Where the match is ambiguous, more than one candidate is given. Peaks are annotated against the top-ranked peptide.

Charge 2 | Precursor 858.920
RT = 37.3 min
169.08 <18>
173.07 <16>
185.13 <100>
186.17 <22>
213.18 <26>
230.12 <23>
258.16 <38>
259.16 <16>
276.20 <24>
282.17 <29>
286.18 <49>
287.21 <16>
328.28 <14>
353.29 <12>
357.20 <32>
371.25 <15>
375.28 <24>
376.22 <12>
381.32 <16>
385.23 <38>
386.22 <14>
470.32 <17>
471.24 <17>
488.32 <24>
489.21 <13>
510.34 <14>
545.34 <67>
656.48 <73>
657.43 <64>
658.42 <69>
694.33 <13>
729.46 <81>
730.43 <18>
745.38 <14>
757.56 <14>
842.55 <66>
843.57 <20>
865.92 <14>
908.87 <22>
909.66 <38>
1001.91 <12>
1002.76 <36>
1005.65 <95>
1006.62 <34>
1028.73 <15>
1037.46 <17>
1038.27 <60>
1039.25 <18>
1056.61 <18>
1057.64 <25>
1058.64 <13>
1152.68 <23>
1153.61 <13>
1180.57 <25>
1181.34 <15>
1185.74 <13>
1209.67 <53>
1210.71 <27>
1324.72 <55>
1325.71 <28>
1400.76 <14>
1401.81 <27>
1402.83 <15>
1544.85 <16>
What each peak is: y5 (488.32) | y6 +G (545.34) | y7 +I (658.42) | y8 +A (729.46) | y9 +L (842.55) | y10 +Y (1005.65) | y11 +F (1152.68) | y12 +G (1209.67) | y13 +D (1324.72) | y15 +GY (1544.85) | b2 +TA (173.07) | b3 +G (230.12) | y5-H2O (470.32) | y5-NH3 (471.24) | b3-NH3 (213.18) | b4-H2O (375.28) | b7-H2O (694.33) | a14 (1400.76) | y8 13C (730.43) | y9 13C (843.57) | y10 13C (1006.62) | y11 13C (1153.61) | y12 13C (1210.71) | y13 13C (1325.71)
Leading candidate: TAGYDGFYLAIGAQGGR
Confidence: 99%
Modifications: none; Theoretical neutral mass: 1715.8267 Da; Explained intensity: 45%; Bond coverage: 11 of 16; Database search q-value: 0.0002; Neutral mass: 1715.825 Da

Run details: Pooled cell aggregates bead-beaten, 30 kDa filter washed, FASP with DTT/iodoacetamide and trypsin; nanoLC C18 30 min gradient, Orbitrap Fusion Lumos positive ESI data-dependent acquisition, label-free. Recorded for this sample: organism: enrichment culture (Acetobacterium wieringae and Comamonas sp.); material: cells; medium: H2/bicarbonate minimal medium; treatment: isoprene; time: 10 days. Protease: trypsin. Instrument and fragmentation method: Orbitrap Fusion Lumos, HCD. Expect fragment mass errors of up to 0.5 m/z.